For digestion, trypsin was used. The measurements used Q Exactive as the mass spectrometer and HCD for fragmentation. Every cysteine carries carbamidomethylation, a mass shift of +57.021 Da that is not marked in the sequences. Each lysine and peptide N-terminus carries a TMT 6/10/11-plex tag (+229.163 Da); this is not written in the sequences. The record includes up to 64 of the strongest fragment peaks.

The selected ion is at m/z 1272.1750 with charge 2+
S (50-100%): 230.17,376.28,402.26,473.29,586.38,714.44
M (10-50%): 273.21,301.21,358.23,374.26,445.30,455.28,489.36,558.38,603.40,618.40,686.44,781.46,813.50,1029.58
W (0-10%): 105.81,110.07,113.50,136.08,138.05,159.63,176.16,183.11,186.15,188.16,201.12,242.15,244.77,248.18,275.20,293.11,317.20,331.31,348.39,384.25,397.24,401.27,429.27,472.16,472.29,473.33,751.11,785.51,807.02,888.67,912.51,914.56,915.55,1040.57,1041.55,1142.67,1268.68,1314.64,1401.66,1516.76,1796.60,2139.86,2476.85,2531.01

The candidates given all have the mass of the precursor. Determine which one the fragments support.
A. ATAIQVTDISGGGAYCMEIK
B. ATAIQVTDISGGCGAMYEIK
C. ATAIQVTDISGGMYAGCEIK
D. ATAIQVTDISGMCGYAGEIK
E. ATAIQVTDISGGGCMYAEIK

It's B: ATAIQVTDISGGCGAMYEIK. The b and y ions that match come to 14 for A, 17 for B, 14 for C, 14 for D and 14 for E.

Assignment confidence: 0.99
Ion assignments: 473.29 b3; 230.17 cleaved tag; 376.28 y1; 714.44 b5; 586.38 b4; 402.26 b2; 301.21 b1; 489.36 y2; 273.21 a1; 1029.58 b8; 445.30 a3; 558.38 a4; 813.50 b6; 618.40 y3; 455.28 b3-H2O; 781.46 y4; 374.26 a2; 686.44 a5; 384.25 b2-H2O; 912.51 y5; 1401.66 y11; 785.51 a6; 1314.64 y10; 136.08 immonium Y; 293.11 YE internal; 183.11 VT-H2O internal; 914.56 b7; 1040.57 y7; 1142.67 b9; 242.15 IQ internal; 201.12 VT internal